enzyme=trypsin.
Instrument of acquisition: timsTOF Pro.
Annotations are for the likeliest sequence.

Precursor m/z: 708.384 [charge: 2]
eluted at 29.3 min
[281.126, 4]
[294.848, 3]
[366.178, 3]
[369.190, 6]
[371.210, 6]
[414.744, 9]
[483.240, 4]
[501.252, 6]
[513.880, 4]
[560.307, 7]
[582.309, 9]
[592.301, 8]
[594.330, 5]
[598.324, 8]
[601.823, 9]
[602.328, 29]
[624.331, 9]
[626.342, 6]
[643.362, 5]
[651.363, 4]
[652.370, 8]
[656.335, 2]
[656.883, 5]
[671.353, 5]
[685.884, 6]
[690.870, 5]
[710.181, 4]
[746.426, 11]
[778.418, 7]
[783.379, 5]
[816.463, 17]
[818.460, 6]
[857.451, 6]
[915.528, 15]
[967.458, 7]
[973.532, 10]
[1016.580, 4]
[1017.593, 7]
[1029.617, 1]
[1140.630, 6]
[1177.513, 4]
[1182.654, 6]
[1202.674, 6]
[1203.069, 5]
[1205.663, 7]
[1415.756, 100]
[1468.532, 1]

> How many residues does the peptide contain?
12 residues long.

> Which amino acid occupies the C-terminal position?
K, that is, lysine.

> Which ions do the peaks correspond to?
560.307 -> y_5; 816.463 -> y_7; 915.528 -> y_8; 1016.580 -> y_9; 1202.674 -> y_10; 601.823 -> y_10(2+); 651.363 -> y_11(2+); 501.252 -> b_4; 671.353 -> b_6; 1140.630 -> b_10; 483.240 -> b_4-H2O; 582.309 -> b_5-H2O; 626.342 -> b_11-H2O(2+); 643.362 -> a_6

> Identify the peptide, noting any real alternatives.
{"NVWTVAK(+57.02)NAVEK": 0.90}

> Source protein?
Large ribosomal subunit protein bL20 (rplT, A5FP04), residues 30 to 41.

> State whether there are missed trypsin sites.
There are none.

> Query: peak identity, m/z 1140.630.
The signal at m/z 1140.630 corresponds to b_10, namely the first 10 residues (NVWTVAKNAV), charge 1+.

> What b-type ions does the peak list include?
b4, b6 and b10.